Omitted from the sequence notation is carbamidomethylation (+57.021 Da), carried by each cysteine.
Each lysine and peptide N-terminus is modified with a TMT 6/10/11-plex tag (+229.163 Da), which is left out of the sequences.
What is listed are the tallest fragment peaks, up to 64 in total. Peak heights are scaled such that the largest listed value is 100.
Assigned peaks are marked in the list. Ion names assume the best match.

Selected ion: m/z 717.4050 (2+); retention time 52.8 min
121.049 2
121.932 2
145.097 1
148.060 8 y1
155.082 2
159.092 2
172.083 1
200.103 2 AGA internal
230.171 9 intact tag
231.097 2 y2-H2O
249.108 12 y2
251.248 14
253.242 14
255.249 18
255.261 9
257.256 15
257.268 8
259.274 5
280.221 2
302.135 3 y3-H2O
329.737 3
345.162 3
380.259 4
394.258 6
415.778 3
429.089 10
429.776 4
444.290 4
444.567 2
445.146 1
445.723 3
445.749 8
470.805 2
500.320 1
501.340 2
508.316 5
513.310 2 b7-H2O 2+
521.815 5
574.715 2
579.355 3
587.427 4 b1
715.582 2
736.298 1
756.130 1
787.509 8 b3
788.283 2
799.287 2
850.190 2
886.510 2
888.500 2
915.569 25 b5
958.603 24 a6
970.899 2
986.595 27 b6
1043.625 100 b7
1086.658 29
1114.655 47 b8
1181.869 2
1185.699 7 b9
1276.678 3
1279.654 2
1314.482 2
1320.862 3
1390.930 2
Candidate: KAEAGAGAATE
Confidence in the match: 0.99
Modifications: only the fixed ones | Formula: C55[13C]8H106N14[15N]2O21 | Calculated monoisotopic mass: 1432.7928 Da | Precursor error: +1.9 ppm | Cleavages seen: 8 of 10 | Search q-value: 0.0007 | Protein: Ribosomal protein S10 (A0A3Q2FWB5) | Residues: 140-150 | Neutral mass: 1432.795 Da | Order taken from the database: A2-E3, A4-G5

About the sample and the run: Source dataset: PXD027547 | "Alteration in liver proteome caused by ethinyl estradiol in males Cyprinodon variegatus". Biological source: Cyprinodon variegatus. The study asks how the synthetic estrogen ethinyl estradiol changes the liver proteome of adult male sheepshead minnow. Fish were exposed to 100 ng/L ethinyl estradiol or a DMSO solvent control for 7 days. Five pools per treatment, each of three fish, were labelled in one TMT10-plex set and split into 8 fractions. Recorded for this sample: run type: fraction series; material: liver; sex: male; TMT mix: 5 ethinyl estradiol 100 ng/L pools and 5 solvent control (DMSO) pools; time: 7 days exposure. The protease used was trypsin. Instrument for these spectra: LTQ Orbitrap Elite.